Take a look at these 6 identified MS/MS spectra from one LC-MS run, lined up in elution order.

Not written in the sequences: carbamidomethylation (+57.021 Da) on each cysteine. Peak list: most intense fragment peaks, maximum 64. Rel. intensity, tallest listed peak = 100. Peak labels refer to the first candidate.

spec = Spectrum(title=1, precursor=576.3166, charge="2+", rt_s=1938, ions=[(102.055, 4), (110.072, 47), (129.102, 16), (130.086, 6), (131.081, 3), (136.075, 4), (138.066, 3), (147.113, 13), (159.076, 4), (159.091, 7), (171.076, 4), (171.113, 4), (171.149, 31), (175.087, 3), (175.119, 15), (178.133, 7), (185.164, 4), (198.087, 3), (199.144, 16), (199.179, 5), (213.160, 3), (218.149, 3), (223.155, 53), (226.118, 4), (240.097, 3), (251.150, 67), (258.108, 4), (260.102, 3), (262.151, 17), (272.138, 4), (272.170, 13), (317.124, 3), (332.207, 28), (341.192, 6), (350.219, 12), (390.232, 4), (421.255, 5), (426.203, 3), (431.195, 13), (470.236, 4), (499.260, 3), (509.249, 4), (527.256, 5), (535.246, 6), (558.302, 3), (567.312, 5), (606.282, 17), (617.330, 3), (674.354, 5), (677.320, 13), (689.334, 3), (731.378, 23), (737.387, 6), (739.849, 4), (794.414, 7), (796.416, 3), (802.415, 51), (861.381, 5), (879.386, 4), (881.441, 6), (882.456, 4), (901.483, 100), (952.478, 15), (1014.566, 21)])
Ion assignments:
| m/z | ion |
|---|---|
| 110.07 | Imm-H |
| 171.11 | int. VA |
| 175.12 | y1 |
| 185.16 | int. LV-CO |
| 213.16 | int. LV |
| 223.16 | a2 |
| 251.15 | b2 |
| 262.15 | y2 |
| 332.21 | b3-H2O |
| 350.22 | b3 |
| 421.26 | b4 |
| 567.31 | precursor-H2O(2+) |
| 617.33 | y7 |
| 674.35 | y8 |
| 731.38 | y9 |
| 802.42 | y10 |
| 901.48 | y11 |
| 1014.57 | y12 |
Possible peptides:
1. HLVAGGGAGAVSR (confidence 99%)
Theoretical neutral mass: 1150.6207 Da
Error: -1.8 ppm
Neutral mass: 1150.619 Da
Order taken from the database: G7-V11

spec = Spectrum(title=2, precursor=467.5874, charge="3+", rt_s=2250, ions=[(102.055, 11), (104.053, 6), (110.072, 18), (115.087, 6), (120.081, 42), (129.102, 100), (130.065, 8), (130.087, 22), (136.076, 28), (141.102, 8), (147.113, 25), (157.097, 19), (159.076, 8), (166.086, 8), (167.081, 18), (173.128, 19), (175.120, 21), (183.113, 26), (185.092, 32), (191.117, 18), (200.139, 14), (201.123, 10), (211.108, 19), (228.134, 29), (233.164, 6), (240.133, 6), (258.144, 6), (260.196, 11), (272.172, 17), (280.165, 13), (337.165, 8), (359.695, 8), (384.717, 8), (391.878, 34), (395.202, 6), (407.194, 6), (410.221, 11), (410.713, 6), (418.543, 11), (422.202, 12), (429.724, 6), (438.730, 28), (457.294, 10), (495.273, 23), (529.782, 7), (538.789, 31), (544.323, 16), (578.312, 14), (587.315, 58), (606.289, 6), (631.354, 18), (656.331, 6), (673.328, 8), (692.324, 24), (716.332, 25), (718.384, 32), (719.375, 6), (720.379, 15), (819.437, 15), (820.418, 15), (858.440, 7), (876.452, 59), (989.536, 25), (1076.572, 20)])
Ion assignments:
| m/z | ion |
|---|---|
| 157.10 | int. PS-CO |
| 159.08 | int. GT |
| 167.08 | int. PS-H2O |
| 173.13 | int. SL-CO |
| 175.12 | y1 |
| 183.11 | int. SL-H2O |
| 185.09 | int. PS |
| 200.14 | a2 |
| 201.12 | int. SL |
| 211.11 | b2-NH3 |
| 228.13 | b2 |
| 240.13 | int. SLG-H2O |
| 258.14 | int. SLG |
| 272.17 | y2 |
| 359.70 | y7(2+) |
| 391.88 | y12(3+) |
| 410.22 | y8(2+) |
| 429.72 | y9-H2O(2+) |
| 438.73 | y9(2+) |
| 457.29 | y4 |
| 495.27 | y10(2+) |
| 529.78 | y11-H2O(2+) |
| 538.79 | y11(2+) |
| 544.32 | y5 |
| 578.31 | y12-H2O(2+) |
| 587.32 | y12(2+) |
| 631.35 | y6 |
| 718.38 | y7 |
| 819.44 | y8 |
| 858.44 | y9-H2O |
| 876.45 | y9 |
| 989.54 | y10 |
| 1076.57 | y11 |
Possible peptides:
1. INPSLGTSSSGKPR (confidence 99%)
Theoretical neutral mass: 1399.7419 Da
Error: -1.1 ppm
Neutral mass: 1399.740 Da
Order taken from the database: I1-N2, G11-K12

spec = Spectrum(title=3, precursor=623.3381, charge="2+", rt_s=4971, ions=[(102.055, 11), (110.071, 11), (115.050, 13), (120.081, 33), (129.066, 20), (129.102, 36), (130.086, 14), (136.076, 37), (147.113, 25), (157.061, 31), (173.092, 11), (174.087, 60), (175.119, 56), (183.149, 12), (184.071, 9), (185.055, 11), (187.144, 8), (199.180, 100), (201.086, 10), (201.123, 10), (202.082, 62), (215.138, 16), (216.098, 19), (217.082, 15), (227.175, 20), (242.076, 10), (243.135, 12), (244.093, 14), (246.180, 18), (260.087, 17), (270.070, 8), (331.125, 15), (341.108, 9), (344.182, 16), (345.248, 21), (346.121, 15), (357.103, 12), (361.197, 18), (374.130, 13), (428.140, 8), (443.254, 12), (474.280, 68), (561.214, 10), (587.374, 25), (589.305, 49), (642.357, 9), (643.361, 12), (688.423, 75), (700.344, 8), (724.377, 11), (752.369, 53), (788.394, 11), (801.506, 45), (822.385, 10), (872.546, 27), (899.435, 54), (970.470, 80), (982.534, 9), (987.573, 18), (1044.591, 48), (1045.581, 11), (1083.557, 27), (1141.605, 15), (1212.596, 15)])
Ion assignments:
| m/z | ion |
|---|---|
| 102.06 | Imm-E |
| 129.10 | y1-H2O |
| 130.09 | y1-NH3 |
| 147.11 | y1 |
| 174.09 | a2 |
| 184.07 | b2-H2O |
| 185.06 | b2-NH3 |
| 202.08 | b2 |
| 242.08 | b3-NH3 |
| 244.09 | int. GDA |
| 246.18 | y2 |
| 260.09 | int. SGD |
| 331.13 | int. SGDA |
| 344.18 | int. TLE |
| 345.25 | y3 |
| 357.10 | b4-NH3 |
| 374.13 | b4 |
| 428.14 | b5-NH3 |
| 587.37 | y5 |
| 688.42 | y6 |
| 801.51 | y7 |
| 872.55 | y8 |
| 987.57 | y9 |
| 1044.59 | y10 |
Possible peptides:
1. NSGDALTLEVVK (confidence 99%)
Theoretical neutral mass: 1244.6612 Da
Error: +0.3 ppm
Neutral mass: 1244.662 Da
Order taken from the database: N1-S2, L8-E9

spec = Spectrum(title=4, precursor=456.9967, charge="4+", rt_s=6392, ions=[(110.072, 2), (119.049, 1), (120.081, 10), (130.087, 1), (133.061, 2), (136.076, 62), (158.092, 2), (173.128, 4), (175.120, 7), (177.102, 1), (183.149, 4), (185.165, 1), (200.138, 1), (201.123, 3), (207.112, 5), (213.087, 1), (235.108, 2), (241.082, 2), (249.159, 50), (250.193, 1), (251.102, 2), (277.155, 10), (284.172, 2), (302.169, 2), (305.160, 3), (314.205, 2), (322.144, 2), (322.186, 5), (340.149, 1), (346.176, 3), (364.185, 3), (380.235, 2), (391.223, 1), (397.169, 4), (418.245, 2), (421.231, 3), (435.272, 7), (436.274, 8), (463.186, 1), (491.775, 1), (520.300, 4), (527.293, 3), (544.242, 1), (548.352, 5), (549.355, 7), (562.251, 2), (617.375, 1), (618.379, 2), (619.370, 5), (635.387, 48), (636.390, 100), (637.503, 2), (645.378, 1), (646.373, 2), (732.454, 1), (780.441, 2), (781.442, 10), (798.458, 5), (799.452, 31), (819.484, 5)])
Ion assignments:
| m/z | ion |
|---|---|
| 110.07 | Imm-H |
| 120.08 | Imm-F |
| 130.09 | y1-NH3 |
| 136.08 | Imm-Y |
| 241.08 | b2-H2O |
| 284.17 | y2 |
| 340.15 | b3-H2O |
| 346.18 | int. YSI-H2O |
| 364.19 | int. YSI |
| 397.17 | b4-H2O |
| 421.23 | y3 |
| 491.78 | y8(2+) |
| 520.30 | y4 |
| 527.29 | y9(2+) |
| 544.24 | b5-H2O |
| 562.25 | b5 |
| 619.37 | y5 |
| 732.45 | y6 |
| 819.48 | y7 |
Possible peptides:
1. EEVGFPIAYSIVVHHK (confidence 99%)
Theoretical neutral mass: 1823.9570 Da
Error: +0.4 ppm
Neutral mass: 1823.958 Da
Order taken from the database: E1-F5, P6-I7, H15-K16

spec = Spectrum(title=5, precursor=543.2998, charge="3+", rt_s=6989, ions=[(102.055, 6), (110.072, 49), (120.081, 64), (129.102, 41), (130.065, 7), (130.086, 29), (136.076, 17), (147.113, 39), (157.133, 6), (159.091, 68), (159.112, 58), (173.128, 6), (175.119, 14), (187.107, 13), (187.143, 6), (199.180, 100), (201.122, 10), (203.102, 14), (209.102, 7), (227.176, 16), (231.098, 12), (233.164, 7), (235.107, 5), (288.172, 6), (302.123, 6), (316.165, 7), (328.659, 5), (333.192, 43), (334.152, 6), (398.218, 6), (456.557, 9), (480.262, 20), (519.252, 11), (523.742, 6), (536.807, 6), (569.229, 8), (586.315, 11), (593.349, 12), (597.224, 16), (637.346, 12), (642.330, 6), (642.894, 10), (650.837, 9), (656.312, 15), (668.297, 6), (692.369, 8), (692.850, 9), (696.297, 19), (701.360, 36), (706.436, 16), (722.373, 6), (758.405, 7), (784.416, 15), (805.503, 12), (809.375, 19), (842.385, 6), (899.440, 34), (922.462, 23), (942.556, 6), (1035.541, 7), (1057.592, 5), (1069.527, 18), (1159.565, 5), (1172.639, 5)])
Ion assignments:
| m/z | ion |
|---|---|
| 102.06 | Imm-E |
| 110.07 | Imm-H |
| 120.08 | Imm-F |
| 129.10 | y1-H2O |
| 130.09 | y1-NH3 |
| 147.11 | y1 |
| 159.09 | Imm-W |
| 199.18 | a2 |
| 203.10 | int. TE-CO |
| 227.18 | b2 |
| 231.10 | int. TE |
| 316.17 | y2-NH3 |
| 333.19 | y2 |
| 334.15 | int. FW |
| 480.26 | y3 |
| 586.32 | y9(2+) |
| 593.35 | y4 |
| 642.33 | y10-NH3(2+) |
| 650.84 | y10(2+) |
| 692.85 | y11-NH3(2+) |
| 701.36 | y11(2+) |
| 706.44 | y5 |
| 805.50 | y6 |
| 922.46 | b8 |
| 942.56 | y7 |
| 1035.54 | b9 |
| 1057.59 | y8 |
Possible peptides:
1. IITENDHVLLFWK (confidence 99%)
Theoretical neutral mass: 1626.8770 Da
Error: +0.4 ppm
Neutral mass: 1626.878 Da
Order taken from the database: none

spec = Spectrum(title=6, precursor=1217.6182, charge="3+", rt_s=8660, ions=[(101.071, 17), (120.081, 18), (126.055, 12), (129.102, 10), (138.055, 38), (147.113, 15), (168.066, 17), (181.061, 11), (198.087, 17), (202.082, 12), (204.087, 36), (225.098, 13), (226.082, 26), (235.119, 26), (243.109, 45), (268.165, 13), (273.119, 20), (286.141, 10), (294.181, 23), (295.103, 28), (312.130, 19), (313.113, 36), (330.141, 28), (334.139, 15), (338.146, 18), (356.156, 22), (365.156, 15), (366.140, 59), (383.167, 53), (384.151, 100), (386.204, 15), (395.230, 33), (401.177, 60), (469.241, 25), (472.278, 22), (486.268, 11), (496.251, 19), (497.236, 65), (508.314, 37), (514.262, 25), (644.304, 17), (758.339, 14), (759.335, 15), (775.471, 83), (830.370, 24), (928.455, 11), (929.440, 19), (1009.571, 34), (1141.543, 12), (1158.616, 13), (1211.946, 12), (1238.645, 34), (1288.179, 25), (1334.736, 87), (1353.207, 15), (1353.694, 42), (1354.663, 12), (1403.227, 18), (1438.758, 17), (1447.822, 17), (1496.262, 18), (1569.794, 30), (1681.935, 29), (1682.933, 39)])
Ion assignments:
| m/z | ion |
|---|---|
| 101.07 | a1 |
| 120.08 | Imm-F |
| 129.10 | y1-H2O |
| 147.11 | y1 |
| 202.08 | int. NS |
| 225.10 | b2-H2O |
| 226.08 | b2-NH3 |
| 235.12 | int. PH |
| 243.11 | b2 |
| 268.17 | int. PGI |
| 273.12 | int. NSA |
| 286.14 | int. DAV |
| 294.18 | y2 |
| 312.13 | b3-H2O |
| 313.11 | b3-NH3 |
| 330.14 | b3 |
| 334.14 | int. FDA |
| 383.17 | b4-H2O |
| 384.15 | b4-NH3 |
| 386.20 | int. NSAI |
| 395.23 | y3 |
| 401.18 | b4 |
| 486.27 | a5 |
| 496.25 | b5-H2O |
| 497.24 | b5-NH3 |
| 508.31 | y4 |
| 514.26 | b5 |
| 644.30 | b6-NH3 |
| 759.34 | b7-NH3 |
| 775.47 | y7 |
| 830.37 | b8-NH3 |
| 928.46 | b9-H2O |
| 929.44 | b9-NH3 |
| 1009.57 | y9 |
| 1211.95 | precursor-NH3(3+) |
| 1334.74 | y12 |
| 1353.21 | y24(2+) |
| 1447.82 | y13 |
| 1681.94 | y15 |
| 1682.93 | y15 13C |
Possible peptides:
1. QNSAIFDAVMVCTGFLTNPHLPLDSFPGILTFK (confidence 90%)
Theoretical neutral mass: 3649.8313 Da
Error: +0.4 ppm
Neutral mass: 3649.833 Da
Order taken from the database: Q1-N2, F6-V9, M10-N18, P19-H20, P22-D24, S25-F26, P27-I29

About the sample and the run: Derived from Mus musculus. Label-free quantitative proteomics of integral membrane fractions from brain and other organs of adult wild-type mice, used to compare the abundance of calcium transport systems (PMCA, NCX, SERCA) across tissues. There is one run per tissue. Recorded for this sample: genotype: wild type; material: kidney; extract: integral membrane fraction (carbonate-extracted); time: adult. The digestion used trypsin.